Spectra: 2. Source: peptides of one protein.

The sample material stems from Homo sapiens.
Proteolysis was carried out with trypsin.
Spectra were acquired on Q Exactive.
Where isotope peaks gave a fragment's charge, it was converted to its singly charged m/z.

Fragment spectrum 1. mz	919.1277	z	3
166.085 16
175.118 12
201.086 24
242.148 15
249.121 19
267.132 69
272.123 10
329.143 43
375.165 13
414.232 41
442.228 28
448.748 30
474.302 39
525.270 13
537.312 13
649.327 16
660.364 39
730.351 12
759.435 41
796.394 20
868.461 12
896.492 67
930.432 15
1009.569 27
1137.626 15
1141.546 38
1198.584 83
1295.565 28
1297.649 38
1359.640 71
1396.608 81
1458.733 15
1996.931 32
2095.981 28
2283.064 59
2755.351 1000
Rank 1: VQAERPDTMLGVVC[+119.0041]GALHVADVSLR
Chance of being right: 0.90
Assignments: 175.12 = y1+, 242.15 = internal-GAL, 329.14 = internal-QAE, 448.75 = y8++, 474.30 = y4+, 649.33 = b12++, 660.36 = y6+, 759.44 = y7+, 796.39 = b7+, 896.49 = y8+, 930.43 = b17++, 1009.57 = y9+, 1137.63 = y11+, 1141.55 = b10+, 1198.58 = b11+, 1297.65 = b12+, 1359.64 = y12+, 1458.73 = y13+, 1996.93 = b18+, 2095.98 = b19+, 2755.35 = p+

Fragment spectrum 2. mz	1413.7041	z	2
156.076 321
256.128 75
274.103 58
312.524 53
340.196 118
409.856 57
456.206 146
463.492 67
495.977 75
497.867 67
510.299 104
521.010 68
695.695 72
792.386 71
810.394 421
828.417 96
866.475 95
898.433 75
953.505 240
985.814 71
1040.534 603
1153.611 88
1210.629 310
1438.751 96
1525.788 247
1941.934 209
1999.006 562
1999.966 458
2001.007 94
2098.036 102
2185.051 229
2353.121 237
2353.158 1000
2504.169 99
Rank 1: EGSLSPASVGSDTLSDLGISSLQDGLALH
Chance of being right: 0.99
Assignments: 156.08 = y1+, 256.13 = internal-SPA, 274.10 = b3+, 340.20 = y3+, 456.21 = b5-H2O+, 510.30 = y5+, 810.39 = b9-H2O+, 828.42 = b9+, 866.48 = y8+, 953.51 = y9+, 1040.53 = y10+, 1153.61 = y11+, 1210.63 = y12+, 1438.75 = y14+, 1525.79 = y15+, 1999.01 = y20+, 2098.04 = y21+, 2185.05 = b23-NH3+, 2353.16 = y24+

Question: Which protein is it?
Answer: Acetyl-CoA carboxylase 1 (ACACA, Q13085).